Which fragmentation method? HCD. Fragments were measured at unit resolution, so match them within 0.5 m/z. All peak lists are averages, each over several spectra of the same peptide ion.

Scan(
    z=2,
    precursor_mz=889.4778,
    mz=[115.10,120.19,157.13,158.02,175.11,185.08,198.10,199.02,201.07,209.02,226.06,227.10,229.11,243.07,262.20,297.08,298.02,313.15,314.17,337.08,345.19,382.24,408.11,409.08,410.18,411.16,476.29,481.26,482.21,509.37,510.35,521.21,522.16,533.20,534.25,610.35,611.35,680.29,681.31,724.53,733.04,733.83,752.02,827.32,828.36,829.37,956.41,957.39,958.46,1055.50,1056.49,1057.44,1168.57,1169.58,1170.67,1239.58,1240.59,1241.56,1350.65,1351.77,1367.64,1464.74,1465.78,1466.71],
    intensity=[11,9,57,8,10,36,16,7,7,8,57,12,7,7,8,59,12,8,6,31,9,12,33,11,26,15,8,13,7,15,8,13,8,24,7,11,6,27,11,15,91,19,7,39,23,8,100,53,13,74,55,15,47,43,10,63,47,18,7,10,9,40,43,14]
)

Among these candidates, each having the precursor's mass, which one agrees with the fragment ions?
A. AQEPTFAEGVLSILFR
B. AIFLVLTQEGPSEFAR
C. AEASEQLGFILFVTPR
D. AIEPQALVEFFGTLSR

D, sequence AIEPQALVEFFGTLSR.

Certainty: almost certain, 99%
Peak assignments: 175.11 (y1) | 262.20 (y2) | 476.29 (y4) | 533.20 (y5) | 680.29 (y6) | 827.32 (y7) | 956.41 (y8) | 1055.50 (y9) | 1168.57 (y10) | 1239.58 (y11) | 1367.64 (y12) | 1464.74 (y13) | 733.04 (y13 2+) | 185.08 (b2) | 411.16 (b4) | 610.35 (b6) | 1350.65 (y12-NH3) | 521.21 (b5-H2O) | 157.13 (a2) | 120.19 (immonium F) | 534.25 (y5 isotope) | 681.31 (y6 isotope) | 828.36 (y7 isotope) | 957.39 (y8 isotope) | 1056.49 (y9 isotope) | 1169.58 (y10 isotope) | 1240.59 (y11 isotope) | 1465.78 (y13 isotope)